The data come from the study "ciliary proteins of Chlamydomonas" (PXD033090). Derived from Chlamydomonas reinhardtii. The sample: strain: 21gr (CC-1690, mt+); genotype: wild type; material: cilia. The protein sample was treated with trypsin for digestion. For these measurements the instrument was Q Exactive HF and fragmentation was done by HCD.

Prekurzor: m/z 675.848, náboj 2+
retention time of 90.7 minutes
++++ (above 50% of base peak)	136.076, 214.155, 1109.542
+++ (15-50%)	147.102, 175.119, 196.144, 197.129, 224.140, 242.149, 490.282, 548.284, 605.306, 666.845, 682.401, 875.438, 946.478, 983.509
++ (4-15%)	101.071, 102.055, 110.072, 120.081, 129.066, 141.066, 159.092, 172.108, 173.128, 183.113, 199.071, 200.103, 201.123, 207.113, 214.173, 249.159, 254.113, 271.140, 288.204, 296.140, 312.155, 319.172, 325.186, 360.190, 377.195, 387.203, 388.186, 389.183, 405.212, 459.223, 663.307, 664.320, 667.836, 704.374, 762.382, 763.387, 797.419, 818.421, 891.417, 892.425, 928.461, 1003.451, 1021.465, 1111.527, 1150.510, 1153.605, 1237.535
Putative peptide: QLYAGNVDLAMR
Confidence in the match: near certain
PTMs: none | Elemental formula: C58H95N17O18S | Matched intensity: 54% | Cleavages seen: 9 of 11 | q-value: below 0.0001 | Precursor neutral mass: 1349.681 Da
Identified fragments: 101.071 a1+ | 129.066 internal-AG | 136.076 Imm-Y | 175.119 y1+ | 214.155 a2+ | 224.140 b2-H2O+ | 242.149 b2+ | 271.140 internal-GNV | 377.195 y3+ | 387.203 b3-H2O+ | 388.186 b3-NH3+ | 405.212 b3+ | 459.223 b4-NH3+ | 490.282 y4+ | 605.306 y5+ | 666.845 precursor-H2O++ | 704.374 y6+ | 818.421 y7+ | 875.438 y8+ | 928.461 y9-H2O+ | 946.478 y9+ | 1109.542 y10+